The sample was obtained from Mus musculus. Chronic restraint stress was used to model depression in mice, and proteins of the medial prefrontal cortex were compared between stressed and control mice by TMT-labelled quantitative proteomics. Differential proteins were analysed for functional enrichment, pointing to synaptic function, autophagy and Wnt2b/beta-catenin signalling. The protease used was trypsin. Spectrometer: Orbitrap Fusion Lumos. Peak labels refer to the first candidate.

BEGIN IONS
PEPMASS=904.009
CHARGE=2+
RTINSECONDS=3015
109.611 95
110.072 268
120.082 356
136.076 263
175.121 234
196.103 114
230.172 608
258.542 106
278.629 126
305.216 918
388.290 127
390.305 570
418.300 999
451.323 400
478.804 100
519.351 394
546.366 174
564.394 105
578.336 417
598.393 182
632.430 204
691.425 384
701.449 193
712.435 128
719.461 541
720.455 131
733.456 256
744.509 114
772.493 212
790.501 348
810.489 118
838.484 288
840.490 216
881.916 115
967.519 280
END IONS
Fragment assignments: b1 (418.300), tag ion (305.216), a1 (390.305), b2 (578.336), y1 (451.323), b3 (691.425), imm(F) (120.082), b4 (838.484), b5 (967.519), y5 (840.490), y2 (598.393), y3 (712.435), a4 (810.489)
Suggested sequence: (tmtpro)-IC(cam)LFEGANFK(tmtpro), 0.99
Monoisotopic mass: 1805.9995 Da | Bonds covered: 8 of 9 | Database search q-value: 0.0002 | Source protein: Beta-crystallin B1 (Crybb1, Q9WVJ5) | Position in protein: 149-158 | Species: Mus musculus | Neutral mass: 1806.003 Da | Residues the ladder does not order: G6-A7